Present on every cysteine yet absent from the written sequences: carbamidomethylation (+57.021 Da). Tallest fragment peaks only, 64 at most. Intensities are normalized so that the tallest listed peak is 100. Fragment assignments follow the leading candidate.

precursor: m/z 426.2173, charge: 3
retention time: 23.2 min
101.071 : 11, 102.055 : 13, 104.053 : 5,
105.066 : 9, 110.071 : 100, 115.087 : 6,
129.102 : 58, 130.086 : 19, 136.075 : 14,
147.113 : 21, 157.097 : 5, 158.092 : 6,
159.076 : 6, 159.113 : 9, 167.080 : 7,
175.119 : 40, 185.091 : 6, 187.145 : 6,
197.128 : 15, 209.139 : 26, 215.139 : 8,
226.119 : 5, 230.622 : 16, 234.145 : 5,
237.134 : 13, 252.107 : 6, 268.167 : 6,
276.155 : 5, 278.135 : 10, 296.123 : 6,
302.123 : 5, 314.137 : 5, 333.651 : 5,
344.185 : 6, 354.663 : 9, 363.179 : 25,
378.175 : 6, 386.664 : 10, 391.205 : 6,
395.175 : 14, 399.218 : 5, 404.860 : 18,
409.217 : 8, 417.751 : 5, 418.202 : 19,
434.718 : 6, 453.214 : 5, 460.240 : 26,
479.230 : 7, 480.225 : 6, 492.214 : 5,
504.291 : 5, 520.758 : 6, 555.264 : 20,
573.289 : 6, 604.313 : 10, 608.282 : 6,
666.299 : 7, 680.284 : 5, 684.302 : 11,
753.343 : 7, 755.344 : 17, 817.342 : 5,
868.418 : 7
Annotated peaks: {"175.119": "y1 +R", "418.202": "y3 +QD", "555.264": "y4 +H", "278.135": "y4^2", "684.302": "y5 +E", "755.344": "y6 +A", "378.175": "y6^2", "868.418": "y7 +L", "434.718": "y7^2", "520.758": "y9^2 +AT", "237.134": "b2 +HV", "409.217": "b4 +AT", "158.092": "y1-NH3", "666.299": "y5-H2O", "333.651": "y5-H2O^2", "391.205": "b4-H2O", "504.291": "b5-H2O", "209.139": "a2", "187.145": "internal TL-CO", "197.128": "internal TL-H2O", "215.139": "internal TL", "101.071": "imm. Q", "102.055": "imm. E", "110.071": "imm. H"}
Leading candidate: HVATLAEHQDR
Reliability: 99%
Molecular formula: C53H85N19O18; Share of listed intensity explained: 48%; Bonds covered: 7 of 10; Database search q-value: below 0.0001; Taxon: Mus musculus

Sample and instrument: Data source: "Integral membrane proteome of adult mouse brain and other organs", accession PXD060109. The sample was prepared from Mus musculus. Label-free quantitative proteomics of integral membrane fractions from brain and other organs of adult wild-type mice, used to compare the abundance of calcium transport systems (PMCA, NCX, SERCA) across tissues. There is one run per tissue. The proteins had been digested by trypsin.